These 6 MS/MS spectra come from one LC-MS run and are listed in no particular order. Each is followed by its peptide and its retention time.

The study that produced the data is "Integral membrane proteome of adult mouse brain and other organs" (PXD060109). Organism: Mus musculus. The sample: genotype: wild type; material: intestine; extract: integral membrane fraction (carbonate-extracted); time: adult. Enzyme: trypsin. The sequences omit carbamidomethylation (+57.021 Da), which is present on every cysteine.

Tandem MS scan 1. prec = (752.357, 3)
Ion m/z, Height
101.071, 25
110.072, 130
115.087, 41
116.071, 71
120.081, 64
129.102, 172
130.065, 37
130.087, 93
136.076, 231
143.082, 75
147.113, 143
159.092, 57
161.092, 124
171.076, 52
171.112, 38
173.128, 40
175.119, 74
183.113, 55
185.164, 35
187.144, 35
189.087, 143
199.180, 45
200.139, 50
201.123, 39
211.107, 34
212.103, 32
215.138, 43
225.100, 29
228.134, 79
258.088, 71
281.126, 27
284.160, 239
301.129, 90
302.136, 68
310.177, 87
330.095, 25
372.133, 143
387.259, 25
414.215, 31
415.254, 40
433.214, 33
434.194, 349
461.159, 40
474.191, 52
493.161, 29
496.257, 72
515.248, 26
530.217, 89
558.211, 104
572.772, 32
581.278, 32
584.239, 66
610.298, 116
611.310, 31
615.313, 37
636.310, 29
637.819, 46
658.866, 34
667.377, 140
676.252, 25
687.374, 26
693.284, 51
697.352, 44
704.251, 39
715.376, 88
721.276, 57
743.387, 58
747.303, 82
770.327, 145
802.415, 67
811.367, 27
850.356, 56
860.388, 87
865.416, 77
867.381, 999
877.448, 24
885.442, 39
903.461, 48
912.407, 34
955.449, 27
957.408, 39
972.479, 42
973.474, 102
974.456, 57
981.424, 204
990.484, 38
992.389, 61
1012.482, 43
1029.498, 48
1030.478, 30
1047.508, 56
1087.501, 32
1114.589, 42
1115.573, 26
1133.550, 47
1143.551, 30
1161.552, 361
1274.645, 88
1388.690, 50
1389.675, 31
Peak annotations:
147.113: y1+ +K
310.177: y2+ +Y
496.257: y3+ +W
610.298: y4+ +N
770.327: y5+ +C
867.381: y6+ +P
434.194: y6++
981.424: y7+ +N
189.087: b2+ +ST
415.254: b4+ +LI
715.376: b6+ +YH
802.415: b7+ +S
903.461: b8+ +T
990.484: b9+ +S
1047.508: b10+ +G
1161.552: b11+ +N
581.278: b11++
1274.645: b12+ +L
637.819: b12++
1388.690: b13+ +N
129.102: y1-H2O+
130.087: y1-NH3+
850.356: y6-NH3+
171.076: b2-H2O+
284.160: b3-H2O+
885.442: b8-H2O+
972.479: b9-H2O+
1029.498: b10-H2O+
515.248: b10-H2O++
1143.551: b11-H2O+
572.772: b11-NH3++
161.092: a2+
387.259: a4+
1133.550: a11+
187.144: int TL-CO
200.139: int NL-CO
212.103: int NP
215.138: int TL
225.100: int HS
228.134: int NL
258.088: int PC
301.129: int YH
372.133: int NPC
414.215: int IYH
461.159: int CNW
558.211: int PCNW
721.276: int PCNWY
110.072: imm H
136.076: imm Y
159.092: imm W
Candidate peptides:
  STLIYHSTSGNLNPCNWYK 99%
tR = 96.9 min

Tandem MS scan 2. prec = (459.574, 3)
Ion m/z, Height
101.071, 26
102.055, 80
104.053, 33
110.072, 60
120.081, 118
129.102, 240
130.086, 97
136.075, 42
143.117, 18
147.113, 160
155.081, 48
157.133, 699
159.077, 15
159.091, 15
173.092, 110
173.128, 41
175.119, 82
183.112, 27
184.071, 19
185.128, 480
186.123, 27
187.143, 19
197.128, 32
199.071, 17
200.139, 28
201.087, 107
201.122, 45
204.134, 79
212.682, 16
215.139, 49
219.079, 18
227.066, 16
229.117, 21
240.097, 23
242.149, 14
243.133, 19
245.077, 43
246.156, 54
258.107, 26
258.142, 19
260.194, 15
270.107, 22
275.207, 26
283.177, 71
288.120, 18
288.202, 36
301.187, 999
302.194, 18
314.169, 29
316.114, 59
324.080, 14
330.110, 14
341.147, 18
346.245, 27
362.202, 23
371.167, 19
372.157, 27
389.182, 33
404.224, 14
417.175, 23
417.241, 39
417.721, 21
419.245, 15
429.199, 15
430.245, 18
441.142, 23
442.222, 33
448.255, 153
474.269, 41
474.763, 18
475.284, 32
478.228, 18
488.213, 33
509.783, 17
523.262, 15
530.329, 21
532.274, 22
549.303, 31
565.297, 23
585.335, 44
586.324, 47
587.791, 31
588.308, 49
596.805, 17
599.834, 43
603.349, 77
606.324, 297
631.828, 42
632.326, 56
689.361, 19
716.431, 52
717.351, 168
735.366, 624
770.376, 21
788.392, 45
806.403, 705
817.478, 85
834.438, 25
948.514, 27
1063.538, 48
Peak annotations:
147.113: y1+ +K
275.207: y2+ +K
346.245: y3+ +A
475.284: y4+ +E
603.349: y5+ +Q
716.431: y6+ +I
817.478: y7+ +T
948.514: y8+ +M
474.763: y8++
1063.538: y9+ +D
532.274: y9++
596.805: y10++ +E
632.326: y11++ +A
185.128: b2+ +IA
314.169: b3+ +E
429.199: b4+ +D
129.102: y1-H2O+
130.086: y1-NH3+
585.335: y5-H2O+
586.324: y5-NH3+
523.262: y9-H2O++
587.791: y10-H2O++
157.133: a2+
316.114: int AED
101.071: imm Q
102.055: imm E
104.053: imm M
Candidate peptides:
  IAEDMTIQEAKK 99%
tR = 49.9 min

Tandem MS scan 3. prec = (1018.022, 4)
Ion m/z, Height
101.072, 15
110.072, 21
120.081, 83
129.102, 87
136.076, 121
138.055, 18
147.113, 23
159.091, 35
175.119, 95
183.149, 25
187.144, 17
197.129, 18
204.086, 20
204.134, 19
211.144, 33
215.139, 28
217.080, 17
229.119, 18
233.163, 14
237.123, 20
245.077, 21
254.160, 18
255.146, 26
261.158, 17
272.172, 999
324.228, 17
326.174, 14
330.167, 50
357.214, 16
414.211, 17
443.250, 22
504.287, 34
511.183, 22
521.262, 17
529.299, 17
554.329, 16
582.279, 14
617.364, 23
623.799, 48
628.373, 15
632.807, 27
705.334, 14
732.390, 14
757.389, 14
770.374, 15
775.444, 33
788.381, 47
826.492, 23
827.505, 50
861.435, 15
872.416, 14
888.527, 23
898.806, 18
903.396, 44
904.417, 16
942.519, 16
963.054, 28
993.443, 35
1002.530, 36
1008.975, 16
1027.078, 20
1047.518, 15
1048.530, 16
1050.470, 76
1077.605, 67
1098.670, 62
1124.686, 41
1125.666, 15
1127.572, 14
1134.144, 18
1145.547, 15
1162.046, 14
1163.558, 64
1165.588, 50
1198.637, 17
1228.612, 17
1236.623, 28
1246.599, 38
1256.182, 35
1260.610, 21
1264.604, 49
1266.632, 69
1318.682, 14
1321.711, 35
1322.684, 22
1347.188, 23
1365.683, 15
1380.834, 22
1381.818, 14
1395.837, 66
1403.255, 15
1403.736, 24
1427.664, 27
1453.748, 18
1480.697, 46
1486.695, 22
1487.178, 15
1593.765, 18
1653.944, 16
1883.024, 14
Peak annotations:
175.119: y1+ +R
272.172: y2+ +P
628.373: y5+ +IKD
775.444: y6+ +F
888.527: y7+ +L
1098.670: y9+ +PL
1395.837: y12+ +PSI
826.492: y15++ +GAK
963.054: y17++ +CI
1027.078: y18++ +Q
1077.605: y19++ +T
1134.144: y20++ +L
1256.182: y22++ +DE
1321.711: y23++ +M
1403.255: y24++ +Y
1453.748: y25++ +T
1318.682: y34+++
217.080: b2+ +DT
788.381: b7+
903.396: b8+ +D
1050.470: b9+ +F
1163.558: b10+ +I
582.279: b10++
1264.604: b11+ +T
632.807: b11++
1427.664: b12+ +Y
1008.975: b17++
1266.632: b33+++
254.160: y2-H2O+
255.146: y2-NH3+
770.374: b7-H2O+
1145.547: b10-H2O+
1246.599: b11-H2O+
623.799: b11-H2O++
705.334: b12-H2O++
183.149: int IP-CO
187.144: int IT-CO
197.129: int IT-H2O
211.144: int IP
215.139: int IT
229.119: int LD
233.163: int FI-CO
245.077: int DE
261.158: int FI
324.228: int IPL
357.214: int DKL
511.183: int TYMD
101.072: imm Q
120.081: imm F
136.076: imm Y
Candidate peptides:
  DTSQDKLDFITYMDELTQCIGAKPSIPLLFIKDPR 99%
tR = 141.9 min

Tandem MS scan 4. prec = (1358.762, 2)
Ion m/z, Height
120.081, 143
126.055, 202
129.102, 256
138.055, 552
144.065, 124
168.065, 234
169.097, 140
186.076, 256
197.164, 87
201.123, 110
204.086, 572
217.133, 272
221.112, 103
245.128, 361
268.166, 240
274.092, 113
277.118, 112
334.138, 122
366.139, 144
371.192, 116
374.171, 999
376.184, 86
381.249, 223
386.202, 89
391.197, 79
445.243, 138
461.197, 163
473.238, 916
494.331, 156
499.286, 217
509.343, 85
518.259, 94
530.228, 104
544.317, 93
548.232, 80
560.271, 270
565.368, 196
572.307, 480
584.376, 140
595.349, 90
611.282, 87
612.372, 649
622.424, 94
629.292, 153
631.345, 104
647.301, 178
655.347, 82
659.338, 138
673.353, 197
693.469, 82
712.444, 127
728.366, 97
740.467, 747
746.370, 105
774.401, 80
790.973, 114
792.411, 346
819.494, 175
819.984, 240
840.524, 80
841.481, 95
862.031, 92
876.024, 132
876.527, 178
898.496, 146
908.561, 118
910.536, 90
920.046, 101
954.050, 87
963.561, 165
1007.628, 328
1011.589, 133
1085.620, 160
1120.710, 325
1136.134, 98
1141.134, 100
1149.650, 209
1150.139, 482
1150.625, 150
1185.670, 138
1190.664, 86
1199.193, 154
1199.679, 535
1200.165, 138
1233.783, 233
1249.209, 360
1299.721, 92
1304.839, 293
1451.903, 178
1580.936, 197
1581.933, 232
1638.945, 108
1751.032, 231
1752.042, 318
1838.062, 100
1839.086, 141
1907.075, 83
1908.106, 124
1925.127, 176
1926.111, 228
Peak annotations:
221.112: y2+ +TT
792.411: y7+
386.202: b3+ +KQE
499.286: b4+ +L
612.372: b5+ +L
740.467: b6+ +K
908.561: b8+ +PA
1007.628: b9+ +V
1120.710: b10+ +I
1233.783: b11+ +L
1304.839: b12+ +A
1451.903: b13+ +F
1580.936: b14+ +E
790.973: b14++
819.494: b15++ +G
1751.032: b16+ +I
876.024: b16++
1838.062: b17+ +S
1925.127: b18+ +S
1011.589: b19++ +P
1149.650: b21++ +FE
1199.193: b22++ +V
774.401: y7-H2O+
595.349: b5-NH3+
910.536: b17-H2O++
1907.075: b18-H2O+
1908.106: b18-NH3+
954.050: b18-H2O++
1141.134: b21-NH3++
1190.664: b22-NH3++
584.376: a5+
268.166: int PAV
334.138: int FEG
371.192: int QEL
374.171: int PFE
376.184: int FEV
381.249: int PAVI
473.238: int PFEV
494.331: int PAVIL
565.368: int PAVILA
572.307: int PFEVV
673.353: int PFEVVT
120.081: imm F
876.527: b16++ isotope
1581.933: b14+ isotope
1752.042: b16+ isotope
Candidate peptides:
  KQELLKPAVILAFEGISSPFEVVTT 99%
tR = 138.5 min

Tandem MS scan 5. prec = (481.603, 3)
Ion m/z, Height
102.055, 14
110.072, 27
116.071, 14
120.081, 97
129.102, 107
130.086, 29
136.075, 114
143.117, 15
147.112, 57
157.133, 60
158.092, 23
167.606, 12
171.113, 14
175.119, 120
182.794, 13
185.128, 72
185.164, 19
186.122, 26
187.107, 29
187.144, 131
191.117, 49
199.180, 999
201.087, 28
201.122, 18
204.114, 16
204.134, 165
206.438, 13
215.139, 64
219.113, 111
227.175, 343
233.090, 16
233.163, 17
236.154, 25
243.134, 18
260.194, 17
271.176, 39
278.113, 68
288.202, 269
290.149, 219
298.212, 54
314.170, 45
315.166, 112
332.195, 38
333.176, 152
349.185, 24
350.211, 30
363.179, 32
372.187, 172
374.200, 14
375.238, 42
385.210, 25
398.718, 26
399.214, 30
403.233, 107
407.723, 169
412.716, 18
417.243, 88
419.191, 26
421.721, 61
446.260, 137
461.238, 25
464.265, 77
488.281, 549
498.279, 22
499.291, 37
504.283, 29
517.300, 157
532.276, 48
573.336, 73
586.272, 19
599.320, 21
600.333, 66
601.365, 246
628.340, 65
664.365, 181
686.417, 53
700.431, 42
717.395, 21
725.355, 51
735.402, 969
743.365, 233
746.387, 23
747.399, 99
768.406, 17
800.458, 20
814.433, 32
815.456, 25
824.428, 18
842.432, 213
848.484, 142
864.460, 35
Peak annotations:
175.119: y1+ +R
288.202: y2+ +L
417.243: y3+ +E
488.281: y4+ +A
601.365: y5+ +I
700.431: y6+ +V
815.456: y7+ +D
600.333: y10++ +RVE
499.291: b4+
628.340: b5+ +E
743.365: b6+ +D
372.187: b6++
842.432: b7+ +V
421.721: b7++
158.092: y1-NH3+
271.176: y2-NH3+
725.355: b6-H2O+
363.179: b6-H2O++
824.428: b7-H2O+
412.716: b7-H2O++
814.433: a7+
314.170: int IAE
102.055: imm E
Candidate peptides:
  DKRVEDVIAELR 99%
Likely interfering peptide: IIAFALEGK (2+), giving y1+ 147.112, y2+ 204.134, b2+ 227.175, b3+ 298.212, y3+ 333.176, y4+ 446.260, y5+ 517.300, y6+ 664.365, y7+ 735.402, y8+ 848.484
tR = 92.2 min

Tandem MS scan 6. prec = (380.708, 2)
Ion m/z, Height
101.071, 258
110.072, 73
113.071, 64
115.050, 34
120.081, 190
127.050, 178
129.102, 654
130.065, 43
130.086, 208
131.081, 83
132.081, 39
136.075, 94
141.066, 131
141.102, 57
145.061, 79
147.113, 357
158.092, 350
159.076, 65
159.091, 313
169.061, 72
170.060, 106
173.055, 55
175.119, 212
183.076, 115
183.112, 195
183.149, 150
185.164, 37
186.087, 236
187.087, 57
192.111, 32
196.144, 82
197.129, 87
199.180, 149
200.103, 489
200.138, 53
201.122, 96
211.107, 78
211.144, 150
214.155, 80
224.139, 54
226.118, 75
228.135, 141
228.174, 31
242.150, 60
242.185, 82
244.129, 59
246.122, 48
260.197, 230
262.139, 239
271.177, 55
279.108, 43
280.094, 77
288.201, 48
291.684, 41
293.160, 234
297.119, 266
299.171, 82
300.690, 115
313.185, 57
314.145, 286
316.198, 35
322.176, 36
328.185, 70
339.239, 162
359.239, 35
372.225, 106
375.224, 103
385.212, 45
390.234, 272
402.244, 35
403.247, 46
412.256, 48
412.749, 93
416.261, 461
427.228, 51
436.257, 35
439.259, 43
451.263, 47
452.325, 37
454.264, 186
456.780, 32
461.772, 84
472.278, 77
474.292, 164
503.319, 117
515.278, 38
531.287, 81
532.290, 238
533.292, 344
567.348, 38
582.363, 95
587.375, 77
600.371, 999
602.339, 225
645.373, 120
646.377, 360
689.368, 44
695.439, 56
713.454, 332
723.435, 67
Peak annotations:
175.119: y1+ +R
288.201: y2+ +I
359.239: y3+ +A
416.261: y4+ +G
602.339: y5+ +W
689.368: y6+ +S
159.076: b2+ +AS
158.092: y1-NH3+
271.177: y2-NH3+
293.160: y5-NH3++
141.066: b2-H2O+
131.081: a2+
159.091: imm W
Candidate peptides:
  ASWGAIR 99%
Likely interfering peptide: INAQLPLKDK (3+), giving y1+ 147.113, b2+ 228.135, y2+ 262.139, b3+ 299.171, y3+ 390.234, b4+ 427.228, y4+ 503.319, y5+ 600.371, y6+ 713.454
tR = 57.0 min